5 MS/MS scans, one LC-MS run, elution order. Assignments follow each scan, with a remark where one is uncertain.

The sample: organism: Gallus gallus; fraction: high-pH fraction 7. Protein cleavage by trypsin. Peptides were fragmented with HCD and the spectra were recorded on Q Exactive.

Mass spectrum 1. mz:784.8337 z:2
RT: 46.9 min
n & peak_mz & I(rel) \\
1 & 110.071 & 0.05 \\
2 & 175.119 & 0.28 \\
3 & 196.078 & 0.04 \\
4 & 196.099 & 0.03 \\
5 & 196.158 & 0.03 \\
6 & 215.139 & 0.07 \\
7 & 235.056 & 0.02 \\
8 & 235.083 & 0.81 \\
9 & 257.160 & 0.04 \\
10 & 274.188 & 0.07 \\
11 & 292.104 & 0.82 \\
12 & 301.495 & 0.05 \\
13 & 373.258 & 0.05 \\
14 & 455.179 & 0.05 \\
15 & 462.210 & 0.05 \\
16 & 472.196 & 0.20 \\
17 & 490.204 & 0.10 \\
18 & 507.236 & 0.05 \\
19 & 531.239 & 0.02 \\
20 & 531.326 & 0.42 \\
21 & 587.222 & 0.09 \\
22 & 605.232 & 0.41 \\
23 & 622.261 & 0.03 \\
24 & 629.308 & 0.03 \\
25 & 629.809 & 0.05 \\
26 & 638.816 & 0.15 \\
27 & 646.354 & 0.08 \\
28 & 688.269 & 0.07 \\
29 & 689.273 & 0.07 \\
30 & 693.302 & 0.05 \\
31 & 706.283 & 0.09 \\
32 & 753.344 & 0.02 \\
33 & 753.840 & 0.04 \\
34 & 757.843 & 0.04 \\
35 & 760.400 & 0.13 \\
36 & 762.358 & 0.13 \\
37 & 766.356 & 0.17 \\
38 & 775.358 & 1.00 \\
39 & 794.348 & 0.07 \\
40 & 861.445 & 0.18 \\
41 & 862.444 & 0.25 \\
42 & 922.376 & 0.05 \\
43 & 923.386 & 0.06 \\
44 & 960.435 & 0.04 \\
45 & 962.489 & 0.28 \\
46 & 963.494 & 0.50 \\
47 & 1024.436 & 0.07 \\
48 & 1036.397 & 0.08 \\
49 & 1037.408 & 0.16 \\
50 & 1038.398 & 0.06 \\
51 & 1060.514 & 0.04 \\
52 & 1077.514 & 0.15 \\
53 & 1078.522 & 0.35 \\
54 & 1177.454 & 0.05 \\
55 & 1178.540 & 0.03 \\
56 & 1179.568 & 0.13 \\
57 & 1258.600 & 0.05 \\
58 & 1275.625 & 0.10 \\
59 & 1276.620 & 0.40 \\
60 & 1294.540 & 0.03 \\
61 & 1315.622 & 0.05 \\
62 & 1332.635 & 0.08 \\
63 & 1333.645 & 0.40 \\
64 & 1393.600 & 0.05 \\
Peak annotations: [(175.119, "y1+ +R"), (507.236, "y4+ +AM[+15.9949]N"), (622.261, "y5+ +D"), (693.302, "y6+ +A"), (794.348, "y7+ +T"), (923.386, "y8+ +E"), (1024.436, "y9+ +T"), (490.204, "y4-NH3+"), (605.232, "y5-NH3+"), (960.435, "y9-CH4SO+"), (455.179, "b4-H2O+"), (215.139, "a2+")]
Candidate sequences:
1) ELDDATETADAM[+15.9949]NR picked at isotope +1 (0.85)
Calculated mass: 1566.6468 Da | Bonds covered: 7 of 13

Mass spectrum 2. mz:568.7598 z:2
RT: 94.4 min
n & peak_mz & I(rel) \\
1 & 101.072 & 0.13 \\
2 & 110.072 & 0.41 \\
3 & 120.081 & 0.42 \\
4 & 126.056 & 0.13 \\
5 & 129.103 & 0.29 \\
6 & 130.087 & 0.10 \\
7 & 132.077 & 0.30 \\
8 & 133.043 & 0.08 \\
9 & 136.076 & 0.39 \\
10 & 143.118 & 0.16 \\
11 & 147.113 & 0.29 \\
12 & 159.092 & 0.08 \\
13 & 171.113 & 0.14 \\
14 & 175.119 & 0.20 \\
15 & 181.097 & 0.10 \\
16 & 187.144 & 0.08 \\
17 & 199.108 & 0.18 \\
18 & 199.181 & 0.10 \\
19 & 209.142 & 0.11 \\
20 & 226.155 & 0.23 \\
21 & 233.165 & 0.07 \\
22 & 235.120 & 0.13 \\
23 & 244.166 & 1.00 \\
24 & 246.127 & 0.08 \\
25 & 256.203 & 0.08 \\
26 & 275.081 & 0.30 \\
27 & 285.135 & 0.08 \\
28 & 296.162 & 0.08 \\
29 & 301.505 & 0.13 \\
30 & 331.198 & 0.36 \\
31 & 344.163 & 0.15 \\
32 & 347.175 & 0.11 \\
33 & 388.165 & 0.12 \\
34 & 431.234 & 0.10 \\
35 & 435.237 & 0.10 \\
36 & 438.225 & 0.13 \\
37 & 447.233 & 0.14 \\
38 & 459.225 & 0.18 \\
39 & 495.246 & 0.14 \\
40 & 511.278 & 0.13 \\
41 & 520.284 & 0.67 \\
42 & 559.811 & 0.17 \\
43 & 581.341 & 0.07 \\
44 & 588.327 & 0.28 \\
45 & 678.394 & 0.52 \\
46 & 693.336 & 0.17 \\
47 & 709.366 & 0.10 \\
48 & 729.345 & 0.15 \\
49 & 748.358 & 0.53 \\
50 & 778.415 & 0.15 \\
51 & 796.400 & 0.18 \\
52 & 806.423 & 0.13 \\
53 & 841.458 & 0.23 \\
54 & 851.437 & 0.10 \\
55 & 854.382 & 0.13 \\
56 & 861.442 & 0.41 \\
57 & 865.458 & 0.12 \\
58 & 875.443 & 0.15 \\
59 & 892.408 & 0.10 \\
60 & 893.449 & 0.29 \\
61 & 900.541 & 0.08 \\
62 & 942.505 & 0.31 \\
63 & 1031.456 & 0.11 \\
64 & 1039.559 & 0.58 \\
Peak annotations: [(175.119, "y1+ +R"), (588.327, "y5+"), (748.358, "y6+ +C[+57.0215]"), (861.442, "y7+ +L"), (275.081, "b2+ +NC[+57.0215]"), (388.165, "b3+ +L"), (133.043, "imm C(cam)"), (159.092, "imm W")]
Candidate sequences:
1) NC[+57.0215]LC[+57.0215]GGLWR picked at isotope +1 (0.60)

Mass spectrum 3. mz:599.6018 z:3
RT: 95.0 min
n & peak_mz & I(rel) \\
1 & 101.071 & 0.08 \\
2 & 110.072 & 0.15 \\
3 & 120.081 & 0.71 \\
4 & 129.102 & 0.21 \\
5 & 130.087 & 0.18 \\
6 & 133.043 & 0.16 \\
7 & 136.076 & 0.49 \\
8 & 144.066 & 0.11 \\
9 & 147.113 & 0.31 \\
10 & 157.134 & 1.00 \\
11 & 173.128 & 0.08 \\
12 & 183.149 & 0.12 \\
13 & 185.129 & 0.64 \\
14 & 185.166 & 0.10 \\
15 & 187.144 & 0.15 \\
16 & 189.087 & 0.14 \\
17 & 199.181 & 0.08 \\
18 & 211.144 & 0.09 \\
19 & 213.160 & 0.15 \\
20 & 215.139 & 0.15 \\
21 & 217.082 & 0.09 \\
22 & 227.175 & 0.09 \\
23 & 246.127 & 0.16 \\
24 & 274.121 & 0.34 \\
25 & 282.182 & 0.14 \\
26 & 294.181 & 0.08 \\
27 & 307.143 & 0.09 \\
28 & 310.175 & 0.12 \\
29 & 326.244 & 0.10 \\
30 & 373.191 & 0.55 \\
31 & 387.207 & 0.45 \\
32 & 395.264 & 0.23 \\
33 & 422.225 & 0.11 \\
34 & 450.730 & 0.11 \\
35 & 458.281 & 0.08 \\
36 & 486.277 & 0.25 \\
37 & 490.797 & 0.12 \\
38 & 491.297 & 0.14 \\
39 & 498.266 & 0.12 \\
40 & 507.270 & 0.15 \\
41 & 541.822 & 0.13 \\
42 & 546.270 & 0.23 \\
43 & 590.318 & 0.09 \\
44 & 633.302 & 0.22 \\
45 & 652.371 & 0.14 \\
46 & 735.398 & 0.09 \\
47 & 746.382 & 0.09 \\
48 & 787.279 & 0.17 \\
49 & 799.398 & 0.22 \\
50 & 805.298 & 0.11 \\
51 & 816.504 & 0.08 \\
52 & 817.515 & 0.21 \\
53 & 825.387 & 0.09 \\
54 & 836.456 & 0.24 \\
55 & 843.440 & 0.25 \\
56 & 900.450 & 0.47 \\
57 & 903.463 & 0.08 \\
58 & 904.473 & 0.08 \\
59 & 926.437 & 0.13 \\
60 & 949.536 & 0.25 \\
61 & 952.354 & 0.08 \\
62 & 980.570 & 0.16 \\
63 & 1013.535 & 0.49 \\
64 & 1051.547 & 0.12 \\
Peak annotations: [(147.113, "y1+ +K"), (307.143, "y2+ +C[+57.0215]"), (546.270, "y5+ +PAA"), (633.302, "y6+ +S"), (746.382, "y7+ +L"), (843.440, "y8+ +P"), (422.225, "y8++"), (805.298, "b6+"), (952.354, "b7+ +F"), (129.102, "y1-H2O+"), (130.087, "y1-NH3+"), (787.279, "b6-H2O+"), (110.072, "imm H"), (120.081, "imm F"), (133.043, "imm C(cam)"), (136.076, "imm Y")]
Candidate sequences:
1) HNYC[+57.0215]ETFPLSPAAC[+57.0215]K picked at isotope +2 (0.90)
Calculated mass: 1793.7865 Da | Bonds covered: 7 of 14

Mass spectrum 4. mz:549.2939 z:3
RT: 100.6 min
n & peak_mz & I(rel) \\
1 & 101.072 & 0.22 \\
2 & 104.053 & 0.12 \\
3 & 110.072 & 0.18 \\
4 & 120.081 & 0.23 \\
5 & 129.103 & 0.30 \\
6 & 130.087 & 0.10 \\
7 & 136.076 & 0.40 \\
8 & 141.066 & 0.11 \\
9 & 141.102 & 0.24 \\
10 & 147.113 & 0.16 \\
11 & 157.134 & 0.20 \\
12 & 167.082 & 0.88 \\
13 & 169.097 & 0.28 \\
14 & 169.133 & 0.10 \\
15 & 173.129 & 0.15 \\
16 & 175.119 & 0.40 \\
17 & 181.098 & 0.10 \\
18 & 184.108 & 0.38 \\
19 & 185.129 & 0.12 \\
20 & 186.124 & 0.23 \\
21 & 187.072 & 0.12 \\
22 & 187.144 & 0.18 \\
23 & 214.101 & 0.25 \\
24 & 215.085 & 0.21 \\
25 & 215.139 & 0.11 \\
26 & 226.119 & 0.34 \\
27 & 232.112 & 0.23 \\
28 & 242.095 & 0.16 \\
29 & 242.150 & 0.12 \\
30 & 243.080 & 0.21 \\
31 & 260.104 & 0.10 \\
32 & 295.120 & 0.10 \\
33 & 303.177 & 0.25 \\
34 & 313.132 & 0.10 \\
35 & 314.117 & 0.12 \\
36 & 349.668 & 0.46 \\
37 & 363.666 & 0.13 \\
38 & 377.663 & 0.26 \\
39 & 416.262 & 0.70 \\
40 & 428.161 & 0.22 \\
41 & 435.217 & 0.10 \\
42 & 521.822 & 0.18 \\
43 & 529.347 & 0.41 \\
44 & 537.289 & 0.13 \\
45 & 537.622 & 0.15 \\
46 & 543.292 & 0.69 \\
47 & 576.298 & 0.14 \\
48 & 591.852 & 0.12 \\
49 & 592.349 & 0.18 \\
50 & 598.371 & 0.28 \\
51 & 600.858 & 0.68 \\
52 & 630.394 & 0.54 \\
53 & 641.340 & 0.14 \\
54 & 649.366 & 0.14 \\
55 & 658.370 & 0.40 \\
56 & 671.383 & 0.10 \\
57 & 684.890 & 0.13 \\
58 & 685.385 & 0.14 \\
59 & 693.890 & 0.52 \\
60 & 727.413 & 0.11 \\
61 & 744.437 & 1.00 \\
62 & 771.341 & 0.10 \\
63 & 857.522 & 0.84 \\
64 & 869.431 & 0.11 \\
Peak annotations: [(175.119, "y1+ +R"), (303.177, "y2+ +Q"), (416.262, "y3+ +L"), (529.347, "y4+ +L"), (630.394, "y5+ +T"), (744.437, "y6+ +N"), (857.522, "y7+ +L"), (521.822, "y8++ +K[+57.0215]"), (600.858, "y10++ +TG"), (658.370, "y11++ +D"), (693.890, "y12++ +A"), (260.104, "b2+ +QM"), (727.413, "y6-NH3+"), (591.852, "y10-H2O++"), (592.349, "y10-NH3++"), (649.366, "y11-H2O++"), (684.890, "y12-H2O++"), (242.095, "b2-H2O+"), (243.080, "b2-NH3+"), (313.132, "b3-H2O+"), (314.117, "b3-NH3+"), (428.161, "b4-H2O+"), (771.341, "b7-H2O+"), (101.072, "a1+"), (232.112, "a2+"), (543.292, "precursor-H2O+++"), (187.072, "internal AD"), (187.144, "internal TL-CO"), (215.139, "internal TL"), (242.150, "internal LQ"), (104.053, "imm M")]
Candidate sequences:
1) QMADTGK[+57.0215]LNTLLQR (0.70)

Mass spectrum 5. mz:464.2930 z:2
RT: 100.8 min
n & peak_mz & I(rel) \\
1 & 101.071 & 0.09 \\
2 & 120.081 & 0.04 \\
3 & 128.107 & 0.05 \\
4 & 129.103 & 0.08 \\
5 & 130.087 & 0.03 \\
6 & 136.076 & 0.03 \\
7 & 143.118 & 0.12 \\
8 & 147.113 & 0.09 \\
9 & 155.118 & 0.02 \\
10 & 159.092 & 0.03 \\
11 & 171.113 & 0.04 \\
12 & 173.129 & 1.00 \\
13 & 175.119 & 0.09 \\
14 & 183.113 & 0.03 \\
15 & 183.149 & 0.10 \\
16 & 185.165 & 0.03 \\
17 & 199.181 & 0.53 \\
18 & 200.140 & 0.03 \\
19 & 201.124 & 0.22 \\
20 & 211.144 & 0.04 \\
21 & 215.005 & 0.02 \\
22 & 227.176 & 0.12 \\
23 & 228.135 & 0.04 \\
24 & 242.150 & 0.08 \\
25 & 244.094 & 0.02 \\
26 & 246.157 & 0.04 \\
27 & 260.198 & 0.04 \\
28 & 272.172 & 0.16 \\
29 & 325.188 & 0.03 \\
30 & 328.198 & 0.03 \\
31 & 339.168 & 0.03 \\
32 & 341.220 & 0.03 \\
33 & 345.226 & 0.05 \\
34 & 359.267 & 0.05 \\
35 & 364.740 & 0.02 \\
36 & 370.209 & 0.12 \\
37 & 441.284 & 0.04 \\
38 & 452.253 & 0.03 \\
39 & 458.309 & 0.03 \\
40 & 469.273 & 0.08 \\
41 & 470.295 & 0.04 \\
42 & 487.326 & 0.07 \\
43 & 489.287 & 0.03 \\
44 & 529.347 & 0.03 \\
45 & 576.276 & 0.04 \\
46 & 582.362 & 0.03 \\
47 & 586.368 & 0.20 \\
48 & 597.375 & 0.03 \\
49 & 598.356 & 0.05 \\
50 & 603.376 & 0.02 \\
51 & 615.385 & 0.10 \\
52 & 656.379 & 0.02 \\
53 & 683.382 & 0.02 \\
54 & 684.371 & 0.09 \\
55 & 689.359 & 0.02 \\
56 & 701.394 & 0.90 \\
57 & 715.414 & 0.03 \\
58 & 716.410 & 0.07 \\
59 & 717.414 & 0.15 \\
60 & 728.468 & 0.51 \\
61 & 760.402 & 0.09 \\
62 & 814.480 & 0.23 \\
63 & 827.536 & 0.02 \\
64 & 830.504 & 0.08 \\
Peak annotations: [(175.119, "y1+ +R"), (345.226, "y3+ +GI"), (458.309, "y4+ +L"), (529.347, "y5+ +A"), (586.368, "y6+ +G"), (701.394, "y7+ +N[+0.9840]"), (814.480, "y8+ +L"), (227.176, "b2+ +IL"), (328.198, "y3-NH3+"), (441.284, "y4-NH3+"), (684.371, "y7-NH3+"), (452.253, "b5-H2O+"), (199.181, "a2+"), (242.150, "internal GAL"), (244.094, "internal N[+0.9840]GA")]
Candidate sequences:
1) ILN[+0.9840]GALGIR (0.85)
Calculated mass: 926.5549 Da | Precursor error: +17.8 ppm | Bonds covered: 7 of 8